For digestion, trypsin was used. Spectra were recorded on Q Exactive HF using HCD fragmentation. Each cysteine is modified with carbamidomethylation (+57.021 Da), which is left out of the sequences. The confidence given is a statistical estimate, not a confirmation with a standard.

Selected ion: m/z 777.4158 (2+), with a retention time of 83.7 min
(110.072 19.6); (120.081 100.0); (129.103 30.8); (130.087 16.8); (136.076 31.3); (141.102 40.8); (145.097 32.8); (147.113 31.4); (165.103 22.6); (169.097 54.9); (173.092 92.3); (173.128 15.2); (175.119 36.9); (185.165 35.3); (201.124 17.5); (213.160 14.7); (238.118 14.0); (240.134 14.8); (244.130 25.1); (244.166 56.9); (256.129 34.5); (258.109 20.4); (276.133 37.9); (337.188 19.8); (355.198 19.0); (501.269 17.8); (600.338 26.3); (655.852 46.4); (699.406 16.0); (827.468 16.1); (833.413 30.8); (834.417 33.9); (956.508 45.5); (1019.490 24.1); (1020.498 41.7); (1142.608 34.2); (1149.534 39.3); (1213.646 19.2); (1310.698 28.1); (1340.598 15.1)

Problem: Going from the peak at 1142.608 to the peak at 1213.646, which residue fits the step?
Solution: The gap comes to 71.038. The residue that fits is alanine (A), residue mass 71.037.

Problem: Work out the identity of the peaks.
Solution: {"147.113": "y1", "244.166": "y2", "501.269": "y4", "600.338": "y5", "699.406": "y6", "827.468": "y7", "956.508": "y8", "1142.608": "y10", "1213.646": "y11", "1310.698": "y12", "655.852": "y12^2", "173.092": "b2", "244.130": "b3", "129.103": "y1-H2O", "130.087": "y1-NH3", "355.198": "y3-NH3", "145.097": "a2", "141.102": "int AP-CO", "169.097": "int AP", "238.118": "int PAS-H2O", "240.134": "int AAP", "256.129": "int PAS", "258.109": "int EQ"}

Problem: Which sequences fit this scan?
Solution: TAAPASVEQVVEQPK (very strong)

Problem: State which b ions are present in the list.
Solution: b2 and b3.